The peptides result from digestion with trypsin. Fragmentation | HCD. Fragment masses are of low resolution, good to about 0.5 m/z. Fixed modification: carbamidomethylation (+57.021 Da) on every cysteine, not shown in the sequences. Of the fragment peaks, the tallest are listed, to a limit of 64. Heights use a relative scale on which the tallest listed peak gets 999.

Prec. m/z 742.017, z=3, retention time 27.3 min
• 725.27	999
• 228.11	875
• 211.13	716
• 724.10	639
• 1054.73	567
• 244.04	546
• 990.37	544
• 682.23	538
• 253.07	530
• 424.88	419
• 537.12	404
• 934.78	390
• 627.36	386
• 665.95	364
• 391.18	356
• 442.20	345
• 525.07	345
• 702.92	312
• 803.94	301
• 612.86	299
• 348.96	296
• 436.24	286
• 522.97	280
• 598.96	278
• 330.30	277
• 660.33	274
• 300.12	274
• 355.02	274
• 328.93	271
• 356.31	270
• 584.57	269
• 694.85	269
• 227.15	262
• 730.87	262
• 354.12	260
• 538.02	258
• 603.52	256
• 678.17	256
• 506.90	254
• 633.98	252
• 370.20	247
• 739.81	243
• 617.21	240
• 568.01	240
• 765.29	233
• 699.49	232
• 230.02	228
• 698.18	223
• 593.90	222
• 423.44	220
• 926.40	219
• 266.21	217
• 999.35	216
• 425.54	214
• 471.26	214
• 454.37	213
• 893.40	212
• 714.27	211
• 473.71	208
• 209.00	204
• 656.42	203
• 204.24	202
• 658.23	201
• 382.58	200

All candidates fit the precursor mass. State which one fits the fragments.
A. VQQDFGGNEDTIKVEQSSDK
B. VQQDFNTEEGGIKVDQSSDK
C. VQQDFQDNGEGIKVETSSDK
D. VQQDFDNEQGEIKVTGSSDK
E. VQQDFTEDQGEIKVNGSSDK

VQQDFQDNGEGIKVETSSDK, candidate C. The b and y ion matches total 9 for A, 9 for B, 14 for C, 9 for D and 9 for E.

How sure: 0.99
Peaks accounted for:
  228.11 b2
  682.23 y13++
  537.12 y5
  934.78 y17++
  665.95 y6 or b12++
  803.94 y15++
  348.96 y3
  436.24 y4
  739.81 y14++
  765.29 y7
  999.35 y18++
  471.26 b4
  893.40 y8